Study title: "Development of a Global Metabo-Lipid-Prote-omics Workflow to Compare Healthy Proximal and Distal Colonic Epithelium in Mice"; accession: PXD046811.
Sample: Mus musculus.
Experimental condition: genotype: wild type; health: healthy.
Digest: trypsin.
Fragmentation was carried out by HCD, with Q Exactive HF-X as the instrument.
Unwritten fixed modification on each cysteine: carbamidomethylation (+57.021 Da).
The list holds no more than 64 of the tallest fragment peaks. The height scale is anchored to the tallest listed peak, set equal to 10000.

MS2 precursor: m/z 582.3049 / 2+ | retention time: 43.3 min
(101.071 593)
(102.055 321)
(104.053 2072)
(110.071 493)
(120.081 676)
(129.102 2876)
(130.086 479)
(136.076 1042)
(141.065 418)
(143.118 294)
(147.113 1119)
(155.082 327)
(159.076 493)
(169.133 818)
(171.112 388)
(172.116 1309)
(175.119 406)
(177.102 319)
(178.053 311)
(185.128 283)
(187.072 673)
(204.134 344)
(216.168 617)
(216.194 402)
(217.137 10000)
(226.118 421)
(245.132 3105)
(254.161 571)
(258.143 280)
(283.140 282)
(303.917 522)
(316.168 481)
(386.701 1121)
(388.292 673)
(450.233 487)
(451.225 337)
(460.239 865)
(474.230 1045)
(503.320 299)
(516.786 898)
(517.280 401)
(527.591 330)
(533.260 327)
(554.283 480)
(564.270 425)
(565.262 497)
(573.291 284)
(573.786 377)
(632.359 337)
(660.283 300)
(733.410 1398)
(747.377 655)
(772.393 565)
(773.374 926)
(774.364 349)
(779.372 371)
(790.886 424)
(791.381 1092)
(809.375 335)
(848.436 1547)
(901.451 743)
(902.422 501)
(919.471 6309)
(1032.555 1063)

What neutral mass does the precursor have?
It is 1162.595 Da, since (m/z − 1.00728) × 2 gives that value.

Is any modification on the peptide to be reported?
Modifications to report: none.

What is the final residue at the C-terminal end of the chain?
Lysine, symbol K.

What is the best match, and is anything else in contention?
MLADTEDKLK - confident

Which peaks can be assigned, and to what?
{"a2": 217.137, "y8": 919.471, "b2": 245.132, "y1-H2O": 129.102, "immonium M": 104.053, "y7": 848.436, "y6": 733.410, "y1": 147.113, "y9": 1032.555, "y9(2+)": 516.786, "y8(2+)": 460.239, "internal AD": 187.072, "y3": 388.292, "internal AD-CO": 159.076, "b3": 316.168, "y1-NH3": 130.086, "precursor-NH3(2+)": 573.786, "y5": 632.359, "immonium E": 102.055, "y4": 503.320, "precursor-H2O(2+)": 573.291, "internal LA": 185.128}

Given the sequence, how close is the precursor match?
The calculated value is m/z 582.3025, and the resulting error is +4.2 ppm.

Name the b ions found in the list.
b2 and b3.

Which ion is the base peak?
It is a2 at m/z 217.137: the first 2 residues (ML), charge 1+, minus CO.